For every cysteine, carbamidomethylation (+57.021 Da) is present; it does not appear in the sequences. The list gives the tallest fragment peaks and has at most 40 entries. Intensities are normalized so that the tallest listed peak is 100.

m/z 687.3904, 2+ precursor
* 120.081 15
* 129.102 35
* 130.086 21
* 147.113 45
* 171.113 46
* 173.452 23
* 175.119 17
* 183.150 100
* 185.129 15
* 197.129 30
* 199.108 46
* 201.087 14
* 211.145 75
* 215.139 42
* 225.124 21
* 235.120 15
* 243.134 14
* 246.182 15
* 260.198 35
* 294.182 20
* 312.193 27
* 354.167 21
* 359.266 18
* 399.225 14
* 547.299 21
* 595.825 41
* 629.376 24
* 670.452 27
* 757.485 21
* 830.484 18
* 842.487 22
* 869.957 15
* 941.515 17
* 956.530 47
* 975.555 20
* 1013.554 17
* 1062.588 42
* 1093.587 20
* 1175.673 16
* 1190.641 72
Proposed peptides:
#1 TPLSSMSPTIVLK (very high, 99%)
Elemental formula: C61H108N14O19S
Theoretical neutral mass: 1372.7636 Da
Explained intensity: 37%
Bond coverage: 8 of 12
Protein: Glutathione hydrolase proenzyme (ggt, D5REI2)
Observed mass: 1372.766 Da
Order not shown by the fragments: T1-P2, S5-M6, P8-I10
Fragment ions:
- y1, 147.113
- y2, 260.198
- y3, 359.266
- y6, 670.452
- y7, 757.485
- y9, 975.555
- y10, 1062.588
- y11, 1175.673
- b2, 199.108
- b3, 312.193
- b4, 399.225
- y1-H2O, 129.102
- y1-NH3, 130.086
- b3-H2O, 294.182
- a2, 171.113
Further peaks fit a co-eluting peptide: LPIFSGSGLPHNNVAAQIAR [z=3] - y1 175.119, b2 211.145, y6 629.376, y8 842.487, y9 956.530, y10 1093.587, y11 1190.641

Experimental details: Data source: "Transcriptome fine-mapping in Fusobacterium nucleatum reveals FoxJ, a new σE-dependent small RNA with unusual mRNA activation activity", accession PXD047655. Species sampled: Fusobacterium nucleatum subsp. nucleatum ATCC 23726. The sample: strain: ATCC 23726; material: cells; genome: NZ_CP028109.1. enzyme=trypsin. Spectra were recorded on Orbitrap Fusion using HCD fragmentation.